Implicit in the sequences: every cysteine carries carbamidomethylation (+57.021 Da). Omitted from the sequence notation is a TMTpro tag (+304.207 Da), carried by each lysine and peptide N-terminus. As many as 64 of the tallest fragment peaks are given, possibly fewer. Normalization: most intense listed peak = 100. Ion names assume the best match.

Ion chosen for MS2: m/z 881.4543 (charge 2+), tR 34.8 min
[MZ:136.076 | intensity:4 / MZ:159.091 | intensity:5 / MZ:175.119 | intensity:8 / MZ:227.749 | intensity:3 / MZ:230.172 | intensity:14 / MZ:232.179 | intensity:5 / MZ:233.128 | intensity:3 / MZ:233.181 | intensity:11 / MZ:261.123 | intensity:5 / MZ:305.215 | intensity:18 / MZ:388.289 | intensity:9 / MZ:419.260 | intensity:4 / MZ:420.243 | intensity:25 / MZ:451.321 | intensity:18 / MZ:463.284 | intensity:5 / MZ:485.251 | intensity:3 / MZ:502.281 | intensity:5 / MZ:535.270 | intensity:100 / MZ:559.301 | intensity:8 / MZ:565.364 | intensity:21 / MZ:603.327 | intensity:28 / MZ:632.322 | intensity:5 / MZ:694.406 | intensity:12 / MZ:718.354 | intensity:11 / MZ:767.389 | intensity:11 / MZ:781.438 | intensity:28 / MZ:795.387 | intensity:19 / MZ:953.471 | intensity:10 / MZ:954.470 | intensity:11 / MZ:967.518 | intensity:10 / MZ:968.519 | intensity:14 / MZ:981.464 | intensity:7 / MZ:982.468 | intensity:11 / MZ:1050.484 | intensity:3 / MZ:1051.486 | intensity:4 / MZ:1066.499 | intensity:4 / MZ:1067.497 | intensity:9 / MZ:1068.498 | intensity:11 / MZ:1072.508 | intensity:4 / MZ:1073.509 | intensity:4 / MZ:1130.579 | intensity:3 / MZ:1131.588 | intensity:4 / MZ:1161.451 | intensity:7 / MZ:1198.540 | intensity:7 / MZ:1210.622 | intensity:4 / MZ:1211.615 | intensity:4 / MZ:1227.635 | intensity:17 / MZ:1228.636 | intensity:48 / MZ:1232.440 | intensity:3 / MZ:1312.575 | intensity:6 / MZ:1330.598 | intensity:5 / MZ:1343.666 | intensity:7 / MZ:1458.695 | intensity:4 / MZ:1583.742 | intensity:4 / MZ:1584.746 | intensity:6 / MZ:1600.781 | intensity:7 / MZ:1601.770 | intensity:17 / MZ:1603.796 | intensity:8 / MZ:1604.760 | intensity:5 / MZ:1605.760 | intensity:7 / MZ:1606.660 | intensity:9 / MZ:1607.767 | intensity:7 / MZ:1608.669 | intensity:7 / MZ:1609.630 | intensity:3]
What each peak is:
451.321 y1
565.364 y2
694.406 y3
781.438 y4
967.518 y5
1130.579 y6
1227.635 y7
420.243 b1
535.270 b2
632.322 b3
795.387 b4
981.464 b5
1068.498 b6
1050.484 b6-H2O
767.389 a4
953.471 a5
233.128 internal PY-CO
261.123 internal PY
136.076 Y immonium
159.091 W immonium
305.215 cleaved tag
954.470 a5+i
1051.486 b6-H2O+i
1131.588 y6+i
Best hit: DDPYWSENK, secure
PTMs: only the fixed ones
Chemical formula: C67[13C]14H118N14[15N]4O25
Error: +4.2 ppm
Bond coverage: 8 of 8
Source protein: SAFB-like transcription modulator (SLTM, Q9NWH9)
Protein positions: 737-745
Neutral mass: 1760.894 Da

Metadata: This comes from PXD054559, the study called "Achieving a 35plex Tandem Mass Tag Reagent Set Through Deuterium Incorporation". The origin of the sample is Homo sapiens. Proteins were subjected to digestion with trypsin. Ion dissociation was performed by HCD.